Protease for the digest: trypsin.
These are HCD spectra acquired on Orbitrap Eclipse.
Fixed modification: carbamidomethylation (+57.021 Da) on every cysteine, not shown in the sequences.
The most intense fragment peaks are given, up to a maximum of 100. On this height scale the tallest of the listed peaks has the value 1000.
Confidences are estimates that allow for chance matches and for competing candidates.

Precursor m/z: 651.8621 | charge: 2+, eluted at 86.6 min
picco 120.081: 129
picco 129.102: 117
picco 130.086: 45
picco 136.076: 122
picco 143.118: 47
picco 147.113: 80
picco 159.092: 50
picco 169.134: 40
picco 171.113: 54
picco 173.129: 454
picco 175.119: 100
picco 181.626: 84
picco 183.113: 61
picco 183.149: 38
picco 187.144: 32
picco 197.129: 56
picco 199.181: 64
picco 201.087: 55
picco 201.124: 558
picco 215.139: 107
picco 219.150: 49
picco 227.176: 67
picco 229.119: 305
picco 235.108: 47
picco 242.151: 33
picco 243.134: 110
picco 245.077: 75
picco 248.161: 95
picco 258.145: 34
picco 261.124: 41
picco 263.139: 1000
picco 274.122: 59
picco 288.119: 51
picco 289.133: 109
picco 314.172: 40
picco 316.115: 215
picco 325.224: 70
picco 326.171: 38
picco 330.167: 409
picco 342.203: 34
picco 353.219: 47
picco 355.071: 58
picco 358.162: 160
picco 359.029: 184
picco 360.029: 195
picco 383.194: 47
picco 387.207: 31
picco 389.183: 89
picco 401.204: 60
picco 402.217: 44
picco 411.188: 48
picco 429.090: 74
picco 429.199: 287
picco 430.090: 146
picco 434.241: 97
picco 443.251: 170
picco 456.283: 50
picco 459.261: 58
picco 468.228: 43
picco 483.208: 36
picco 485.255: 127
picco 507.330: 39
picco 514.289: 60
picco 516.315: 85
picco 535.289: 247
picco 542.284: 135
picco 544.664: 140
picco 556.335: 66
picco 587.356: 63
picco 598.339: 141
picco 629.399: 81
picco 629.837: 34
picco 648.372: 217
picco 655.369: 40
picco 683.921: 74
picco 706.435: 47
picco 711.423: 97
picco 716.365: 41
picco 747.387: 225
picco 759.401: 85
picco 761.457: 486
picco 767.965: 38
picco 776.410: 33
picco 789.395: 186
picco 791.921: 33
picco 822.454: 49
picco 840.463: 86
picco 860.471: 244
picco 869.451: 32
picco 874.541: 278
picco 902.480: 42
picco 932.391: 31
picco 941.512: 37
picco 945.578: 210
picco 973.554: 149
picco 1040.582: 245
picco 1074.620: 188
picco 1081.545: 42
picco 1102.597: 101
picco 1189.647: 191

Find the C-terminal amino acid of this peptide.
Phenylalanine, F.

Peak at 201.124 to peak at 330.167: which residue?
With a residue mass of 129.043, glutamate (E) matches the gap of 129.043.

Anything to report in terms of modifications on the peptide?
No reportable modification.

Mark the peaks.
  263.14 y(2)
  459.26 y(4)
  587.36 y(5)
  747.39 y(6)
  860.47 y(7)
  973.55 y(8)
  1102.60 y(9)
  201.12 b(2)
  330.17 b(3)
  443.25 b(4)
  556.34 b(5)
  716.37 b(6)
  941.51 b(8)
  1040.58 b(9)
  183.11 b(2)-H2O
  173.13 a(2)
  325.22 int(KPV)
  387.21 int(ILC)
  402.22 int(LCK)
  485.26 int(CKPV)
  120.08 F immonium

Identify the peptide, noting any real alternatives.
SLEILCKPVPF (prob. 0.99)

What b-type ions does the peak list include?
b2, b3, b4, b5, b6, b8 and b9.

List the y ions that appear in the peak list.
y2, y4, y5, y6, y7, y8 and y9.

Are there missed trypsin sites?
Zero.

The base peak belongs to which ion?
m/z 263.139 is due to y(2), that is, the last 2 residues (PF), charge 1+.